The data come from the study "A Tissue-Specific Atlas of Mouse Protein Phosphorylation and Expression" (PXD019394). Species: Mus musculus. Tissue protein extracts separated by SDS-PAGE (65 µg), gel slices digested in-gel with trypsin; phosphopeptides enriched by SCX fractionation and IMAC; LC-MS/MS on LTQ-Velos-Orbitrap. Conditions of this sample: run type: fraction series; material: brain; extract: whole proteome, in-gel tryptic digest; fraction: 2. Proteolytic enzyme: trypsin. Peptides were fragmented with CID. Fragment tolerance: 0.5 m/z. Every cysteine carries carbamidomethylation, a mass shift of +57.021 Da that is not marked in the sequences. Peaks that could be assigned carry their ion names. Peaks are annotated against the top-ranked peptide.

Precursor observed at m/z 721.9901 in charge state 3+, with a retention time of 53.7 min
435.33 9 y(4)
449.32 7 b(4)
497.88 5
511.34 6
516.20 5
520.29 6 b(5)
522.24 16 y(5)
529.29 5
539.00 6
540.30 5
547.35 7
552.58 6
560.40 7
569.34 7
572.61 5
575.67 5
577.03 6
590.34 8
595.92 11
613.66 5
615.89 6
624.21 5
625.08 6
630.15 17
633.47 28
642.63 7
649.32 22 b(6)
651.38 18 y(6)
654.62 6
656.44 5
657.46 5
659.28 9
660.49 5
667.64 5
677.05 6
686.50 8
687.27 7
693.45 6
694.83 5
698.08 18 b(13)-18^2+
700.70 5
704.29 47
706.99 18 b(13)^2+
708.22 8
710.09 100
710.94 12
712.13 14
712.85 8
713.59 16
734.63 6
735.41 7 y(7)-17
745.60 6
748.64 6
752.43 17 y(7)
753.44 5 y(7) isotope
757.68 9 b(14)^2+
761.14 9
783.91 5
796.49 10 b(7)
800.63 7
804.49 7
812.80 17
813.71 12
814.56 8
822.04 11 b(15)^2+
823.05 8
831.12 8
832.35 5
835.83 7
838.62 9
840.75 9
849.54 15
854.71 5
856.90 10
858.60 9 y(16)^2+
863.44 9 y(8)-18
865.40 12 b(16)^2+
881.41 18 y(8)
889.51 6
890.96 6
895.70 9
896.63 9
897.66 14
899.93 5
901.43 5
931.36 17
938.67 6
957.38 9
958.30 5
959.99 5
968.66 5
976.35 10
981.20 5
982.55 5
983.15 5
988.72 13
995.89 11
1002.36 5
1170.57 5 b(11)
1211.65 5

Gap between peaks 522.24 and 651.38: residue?
It works out to 129.14, which fits glutamate (E) (residue mass 129.04).

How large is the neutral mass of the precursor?
Take the m/z, subtract 1.00728, multiply what remains by 3, and you get 2162.948 Da.

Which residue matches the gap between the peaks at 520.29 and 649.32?
Gap: 129.03 | Match: glutamate (E) | Residue mass: 129.04

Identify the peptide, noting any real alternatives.
GLDYAEM[Oxidation]TATTLETESSNSK (0.99)

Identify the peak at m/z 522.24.
What appears at m/z 522.24 is y(5), namely the last 5 residues (SSNSK), charge 1+.